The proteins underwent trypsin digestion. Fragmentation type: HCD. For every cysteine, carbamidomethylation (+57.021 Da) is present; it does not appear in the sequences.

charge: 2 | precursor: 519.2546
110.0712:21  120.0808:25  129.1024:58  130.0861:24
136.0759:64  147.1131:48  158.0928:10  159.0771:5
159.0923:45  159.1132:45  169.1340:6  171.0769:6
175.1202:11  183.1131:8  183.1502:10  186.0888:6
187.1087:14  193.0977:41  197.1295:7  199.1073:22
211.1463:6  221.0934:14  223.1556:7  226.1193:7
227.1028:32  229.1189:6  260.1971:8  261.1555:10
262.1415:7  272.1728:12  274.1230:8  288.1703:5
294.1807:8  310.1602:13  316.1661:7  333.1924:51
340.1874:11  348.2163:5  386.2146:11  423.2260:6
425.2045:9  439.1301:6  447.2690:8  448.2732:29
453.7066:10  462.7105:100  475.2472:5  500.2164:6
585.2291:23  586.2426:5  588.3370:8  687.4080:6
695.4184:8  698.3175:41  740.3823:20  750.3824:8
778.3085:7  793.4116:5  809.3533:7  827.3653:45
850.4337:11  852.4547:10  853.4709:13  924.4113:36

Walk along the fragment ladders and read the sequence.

The neutral mass of the precursor (m/z 519.2546, 2+) is 1036.495 Da.

y ladder from the C-terminus, baseline water + proton = 19.018:
y1 147.1131: +128.0953 = K
y2 262.1415: +115.0284 = D
y3 425.2045: +163.0630 = Y
y4 585.2291: +160.0246 = C(+57.02)
y5 698.3175: +113.0884 = L/I
y6 827.3653: +129.0478 = E
y7 924.4113: +97.0460 = P
Final y -> MH+: 113.09 = L/I

Starting from a proton (1.007), the b series reads from the N-terminus:
b2 211.1463: +210.1390 = a gap, perhaps L/I + P
b3 340.1874: +129.0411 = E

Assigned peptide LPEICYDK, theoretical mass 1036.490 Da. Note that the steps do not separate L from I.

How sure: 99%
Interpreted peaks: y1-H2O = 129.1024 | y1-NH3 = 130.0861 | immonium Y = 136.0759 | y1 = 147.1131 | a2 = 183.1502 | b2 = 211.1463 | y2 = 262.1415 | b3 = 340.1874 | y3 = 425.2045 | internal CYD = 439.1301 | y7-H2O^2+ = 453.7066 | y7^2+ = 462.7105 | internal PEIC = 500.2164 | y4 = 585.2291 | y5 = 698.3175 | internal PEICYD = 778.3085 | y6-H2O = 809.3533 | y6 = 827.3653 | y7 = 924.4113